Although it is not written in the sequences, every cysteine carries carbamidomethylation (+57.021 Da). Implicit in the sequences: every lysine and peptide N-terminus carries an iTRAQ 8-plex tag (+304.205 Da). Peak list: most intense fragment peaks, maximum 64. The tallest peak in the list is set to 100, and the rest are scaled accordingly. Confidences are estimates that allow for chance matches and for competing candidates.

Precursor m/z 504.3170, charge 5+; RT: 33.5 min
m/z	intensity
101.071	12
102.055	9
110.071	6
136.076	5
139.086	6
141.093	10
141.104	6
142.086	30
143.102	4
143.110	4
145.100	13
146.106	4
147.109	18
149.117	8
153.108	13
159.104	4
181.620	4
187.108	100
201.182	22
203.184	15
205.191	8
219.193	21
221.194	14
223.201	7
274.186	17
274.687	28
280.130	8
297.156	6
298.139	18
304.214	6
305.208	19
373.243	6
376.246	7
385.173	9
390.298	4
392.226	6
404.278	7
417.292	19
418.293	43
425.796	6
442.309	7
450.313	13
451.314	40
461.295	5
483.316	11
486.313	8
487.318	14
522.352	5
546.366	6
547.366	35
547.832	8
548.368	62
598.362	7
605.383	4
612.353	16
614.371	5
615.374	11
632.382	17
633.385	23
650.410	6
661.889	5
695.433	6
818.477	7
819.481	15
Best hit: LKDEEVAQLKK
Confidence: firm
Alternative assignments: none
Modifications: only the fixed ones
Chemical formula: C85[13C]28H197N27[15N]4O31
Error: -5.0 ppm
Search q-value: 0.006
Protein match: L-lactate dehydrogenase (LDHB, A0A452E480)
Organism: Capra hircus
Order not fixed by the main ion series: A7-L9
Assigned peaks:
101.071	12	Q immonium
102.055	9	E immonium
110.071	6	?
136.076	5	?
139.086	6	?
141.093	10	?
141.104	6	?
142.086	30	?
143.102	4	?
143.110	4	?
145.100	13	?
146.106	4	?
147.109	18	?
149.117	8	?
153.108	13	?
159.104	4	?
181.620	4	?
187.108	100	?
201.182	22	?
203.184	15	?
205.191	8	?
219.193	21	?
221.194	14	?
223.201	7	?
274.186	17	?
274.687	28	?
280.130	8	?
297.156	6	?
298.139	18	?
304.214	6	?
305.208	19	cleaved tag
373.243	6	?
376.246	7	?
385.173	9	?
390.298	4	a1
392.226	6	?
404.278	7	?
417.292	19	?
418.293	43	b1
425.796	6	b2(2+)
442.309	7	y2(2+)
450.313	13	?
451.314	40	y1
461.295	5	?
483.316	11	b3(2+)
486.313	8	?
487.318	14	?
522.352	5	?
546.366	6	?
547.366	35	?
547.832	8	b4(2+)
548.368	62	?
598.362	7	?
605.383	4	?
612.353	16	b5(2+)
614.371	5	?
615.374	11	?
632.382	17	?
633.385	23	?
650.410	6	?
661.889	5	b6(2+)
695.433	6	?
818.477	7	?
819.481	15	?

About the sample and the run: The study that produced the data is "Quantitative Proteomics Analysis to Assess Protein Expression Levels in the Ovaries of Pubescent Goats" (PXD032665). Sample: Capra hircus. The sample: strain: Anhui white goat; material: ovary; itraq mix: prepubertal and pubertal ovaries. enzyme=trypsin. Tandem mass spectra were obtained on Q Exactive HF.